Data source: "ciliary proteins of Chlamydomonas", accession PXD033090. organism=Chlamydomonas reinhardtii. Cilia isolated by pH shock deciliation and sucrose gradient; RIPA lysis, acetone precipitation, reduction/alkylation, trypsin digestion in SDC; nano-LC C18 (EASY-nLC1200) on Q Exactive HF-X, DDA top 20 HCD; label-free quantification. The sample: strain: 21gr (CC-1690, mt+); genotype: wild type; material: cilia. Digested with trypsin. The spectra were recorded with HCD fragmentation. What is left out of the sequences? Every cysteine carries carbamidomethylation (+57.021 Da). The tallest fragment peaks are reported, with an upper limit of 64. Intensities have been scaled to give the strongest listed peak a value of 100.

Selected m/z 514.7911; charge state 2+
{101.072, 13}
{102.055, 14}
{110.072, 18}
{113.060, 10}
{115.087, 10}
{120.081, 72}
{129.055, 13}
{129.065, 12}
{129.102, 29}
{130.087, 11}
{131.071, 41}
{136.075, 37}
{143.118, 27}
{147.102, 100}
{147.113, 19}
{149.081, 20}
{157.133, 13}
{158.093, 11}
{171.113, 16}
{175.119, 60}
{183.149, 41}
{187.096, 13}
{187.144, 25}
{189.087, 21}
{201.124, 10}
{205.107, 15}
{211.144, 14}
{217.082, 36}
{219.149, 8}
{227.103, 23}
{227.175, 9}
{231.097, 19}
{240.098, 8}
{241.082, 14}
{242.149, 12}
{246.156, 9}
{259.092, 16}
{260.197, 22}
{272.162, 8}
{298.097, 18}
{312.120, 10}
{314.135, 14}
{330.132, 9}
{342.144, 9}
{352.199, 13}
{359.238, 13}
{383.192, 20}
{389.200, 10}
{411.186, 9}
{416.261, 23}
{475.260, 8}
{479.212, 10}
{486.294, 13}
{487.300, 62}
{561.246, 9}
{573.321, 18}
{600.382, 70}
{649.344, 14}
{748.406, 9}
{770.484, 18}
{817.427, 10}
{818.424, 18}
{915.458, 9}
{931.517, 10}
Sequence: EEAVLAGLAR - very high
Calculated mass: 1027.5662 Da
Error: +1.4 ppm
Share of listed intensity explained: 28%
Protein match: Uncharacterized protein (CHLRE_03g199871v5, A0A2K3DZJ7)
Species: Chlamydomonas reinhardtii
Order not fixed by the main ion series: none
What each peak is: 102.055 (a1), 158.093 (y1-NH3), 175.119 (y1), 231.097 (a2), 241.082 (b2-H2O), 242.149 (internal LAG), 246.156 (y2), 259.092 (b2), 312.120 (b3-H2O), 330.132 (b3), 359.238 (y3), 411.186 (b4-H2O), 416.261 (y4), 487.300 (y5), 600.382 (y6), 770.484 (y8)